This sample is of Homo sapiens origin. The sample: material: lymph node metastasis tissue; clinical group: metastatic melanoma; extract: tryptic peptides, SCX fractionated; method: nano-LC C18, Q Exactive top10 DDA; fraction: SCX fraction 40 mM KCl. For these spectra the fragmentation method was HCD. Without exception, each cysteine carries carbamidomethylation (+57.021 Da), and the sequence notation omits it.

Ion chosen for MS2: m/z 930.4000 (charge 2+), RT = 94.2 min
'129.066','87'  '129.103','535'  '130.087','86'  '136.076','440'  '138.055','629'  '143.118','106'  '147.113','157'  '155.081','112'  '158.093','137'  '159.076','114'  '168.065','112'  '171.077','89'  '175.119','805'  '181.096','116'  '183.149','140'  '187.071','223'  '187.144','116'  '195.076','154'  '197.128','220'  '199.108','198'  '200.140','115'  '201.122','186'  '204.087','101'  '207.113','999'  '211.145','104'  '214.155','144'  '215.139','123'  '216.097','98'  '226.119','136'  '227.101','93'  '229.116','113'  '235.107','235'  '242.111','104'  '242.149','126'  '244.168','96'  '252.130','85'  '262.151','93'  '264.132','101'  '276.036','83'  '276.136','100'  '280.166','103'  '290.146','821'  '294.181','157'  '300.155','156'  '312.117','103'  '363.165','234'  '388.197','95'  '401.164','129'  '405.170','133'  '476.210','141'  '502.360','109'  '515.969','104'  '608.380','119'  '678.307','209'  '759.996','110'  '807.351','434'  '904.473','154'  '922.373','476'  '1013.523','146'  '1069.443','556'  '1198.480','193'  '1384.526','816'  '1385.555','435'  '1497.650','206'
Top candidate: SFQLGEEFDETTADDR 99%
Modified residues: none
Formula: C78H114N20O33
Calculated mass: 1858.7857 Da
Bond coverage: 12 of 15
Neutral mass: 1858.785 Da
Fragment assignments: 175.119 is y1+, 290.146 is y2+, 405.170 is y3+, 476.210 is y4+, 678.307 is y6+, 807.351 is y7+, 922.373 is y8+, 1069.443 is y9+, 1198.480 is y10+, 1384.526 is y12+, 1497.650 is y13+, 235.107 is b2+, 363.165 is b3+, 158.093 is y1-NH3+, 207.113 is a2+, 159.076 is internal GE-CO, 187.071 is internal GE, 214.155 is internal QL-CO, 242.149 is internal QL, 276.136 is internal FQ, 300.155 is internal LGE